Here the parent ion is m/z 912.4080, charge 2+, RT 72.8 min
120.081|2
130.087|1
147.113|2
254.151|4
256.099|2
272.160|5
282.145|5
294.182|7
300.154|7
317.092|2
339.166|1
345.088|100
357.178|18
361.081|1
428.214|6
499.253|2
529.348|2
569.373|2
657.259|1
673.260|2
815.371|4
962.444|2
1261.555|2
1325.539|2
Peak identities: y1+ (147.113), y2+ (294.182), y6+ (815.371), y7+ (962.444), y10+ (1325.539), b3+ (300.154), b4+ (357.178), b5+ (428.214), b6+ (499.253), y1-NH3+ (130.087), y10-CH4SO+ (1261.555), b3-H2O+ (282.145), b4-H2O+ (339.166), a3+ (272.160), Imm-F (120.081)
Candidate: [Acetyl]-GSIGAASM[Oxidation]EFC[Carbamidomethyl]FDVFK
Chance of being right: 0.99
Mods: acetylation on the N-terminus, oxidation on M8 and carbamidomethylation on C11 | Calculated mass: 1822.7906 Da | Share of listed intensity explained: 37% | Bond coverage: 8 of 15 | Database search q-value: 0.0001 | Order taken from the database: G1-I3, S7-E9, C11-V14

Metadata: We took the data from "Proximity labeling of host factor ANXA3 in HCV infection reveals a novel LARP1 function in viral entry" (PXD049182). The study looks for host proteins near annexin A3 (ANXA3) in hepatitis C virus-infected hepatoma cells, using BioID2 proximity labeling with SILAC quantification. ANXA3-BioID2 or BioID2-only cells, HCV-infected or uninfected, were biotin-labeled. The sample: organism: Homo sapiens; hepatitis C virus; strain: Huh7.5; material: cell lysate streptavidin pull-down; extract: biotinylated proteins, streptavidin enrichment, in-gel trypsin digest. Protease used: trypsin. The instrument was Q Exactive, and the fragmentation method was HCD.